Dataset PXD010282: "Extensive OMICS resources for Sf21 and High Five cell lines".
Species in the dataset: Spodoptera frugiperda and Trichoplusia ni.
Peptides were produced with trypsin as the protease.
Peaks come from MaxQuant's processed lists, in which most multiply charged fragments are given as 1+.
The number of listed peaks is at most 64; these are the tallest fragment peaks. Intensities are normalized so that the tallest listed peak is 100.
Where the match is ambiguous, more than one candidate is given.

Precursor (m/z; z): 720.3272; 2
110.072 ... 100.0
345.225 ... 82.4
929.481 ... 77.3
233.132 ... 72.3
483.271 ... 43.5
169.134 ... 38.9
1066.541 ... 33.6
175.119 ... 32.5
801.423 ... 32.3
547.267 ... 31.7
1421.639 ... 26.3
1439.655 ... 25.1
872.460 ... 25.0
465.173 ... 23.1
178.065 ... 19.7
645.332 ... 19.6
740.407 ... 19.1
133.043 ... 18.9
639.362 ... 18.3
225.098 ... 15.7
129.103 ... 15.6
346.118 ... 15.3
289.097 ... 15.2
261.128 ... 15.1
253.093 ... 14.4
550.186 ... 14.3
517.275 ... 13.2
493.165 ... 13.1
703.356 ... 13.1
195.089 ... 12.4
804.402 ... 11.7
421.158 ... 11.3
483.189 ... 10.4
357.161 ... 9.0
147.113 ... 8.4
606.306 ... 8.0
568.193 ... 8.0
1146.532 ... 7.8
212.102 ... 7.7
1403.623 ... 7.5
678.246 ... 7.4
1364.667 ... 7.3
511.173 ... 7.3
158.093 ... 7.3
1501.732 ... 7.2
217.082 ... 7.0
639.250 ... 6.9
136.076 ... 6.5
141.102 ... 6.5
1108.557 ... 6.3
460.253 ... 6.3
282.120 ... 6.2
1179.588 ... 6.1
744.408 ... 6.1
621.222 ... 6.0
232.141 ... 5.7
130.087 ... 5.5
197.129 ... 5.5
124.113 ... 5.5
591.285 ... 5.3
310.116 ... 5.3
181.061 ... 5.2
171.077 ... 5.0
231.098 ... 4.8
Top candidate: EEDHGAGVQGN(deam)GLR, very strong
PTMs: deamidation on N11
Monoisotopic mass: 1438.6437 Da
Matched intensity: 49%
Cleavages seen: 11 of 13
Source protein: non-specific serine/threonine protein kinase (LOC118272441, A0A2H1WXW3)
Position in protein: 30-43
Taxon: Spodoptera frugiperda
Neutral mass: 1438.640 Da
Stretches of unproven order: G12-L13
What each peak is:
110.07  imm(H)
158.09  y1-NH3
175.12  y1
195.09  internal HG
225.10  internal DH-CO
231.10  a2
253.09  internal DH
310.12  internal DHG
345.23  y3
460.25  y4
493.17  b4-H2O
517.28  y5
550.19  b5-H2O
591.29  y12++
621.22  b6-H2O
645.33  y6
678.25  b7-H2O
744.41  y7
801.42  y8
872.46  y9
929.48  y10
1066.54  y11
1439.66  p